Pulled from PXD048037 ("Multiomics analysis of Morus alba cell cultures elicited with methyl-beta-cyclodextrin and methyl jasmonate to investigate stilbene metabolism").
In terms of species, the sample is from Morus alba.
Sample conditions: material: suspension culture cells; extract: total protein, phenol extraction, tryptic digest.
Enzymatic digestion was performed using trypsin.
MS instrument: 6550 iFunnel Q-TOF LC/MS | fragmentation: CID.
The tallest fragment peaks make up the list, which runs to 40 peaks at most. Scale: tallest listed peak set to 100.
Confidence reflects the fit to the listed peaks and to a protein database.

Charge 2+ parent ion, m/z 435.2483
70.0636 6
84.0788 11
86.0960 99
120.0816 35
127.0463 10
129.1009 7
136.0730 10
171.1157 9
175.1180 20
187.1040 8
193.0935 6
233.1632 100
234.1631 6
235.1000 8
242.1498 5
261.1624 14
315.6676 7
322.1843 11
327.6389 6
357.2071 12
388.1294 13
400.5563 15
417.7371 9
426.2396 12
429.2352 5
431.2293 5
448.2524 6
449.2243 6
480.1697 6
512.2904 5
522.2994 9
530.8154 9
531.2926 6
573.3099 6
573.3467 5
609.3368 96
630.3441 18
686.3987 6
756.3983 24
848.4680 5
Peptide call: LFSTVFR
Chance of being right: 98%
Other contenders: none
Chemical formula: C42H64N10O10
Theoretical neutral mass: 868.4807 Da
Error: +1.6 ppm
Bond coverage: 5 of 6
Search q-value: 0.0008
Precursor neutral mass: 868.482 Da
Order taken from the database: T4-V5
Annotation: 86.0960 imm L/I | 120.0816 imm F | 175.1180 y1 | 233.1632 a2 | 261.1624 b2 | 322.1843 y2 | 426.2396 p-18^2+ | 431.2293 b4-18 | 522.2994 y4 | 609.3368 y5 | 756.3983 y6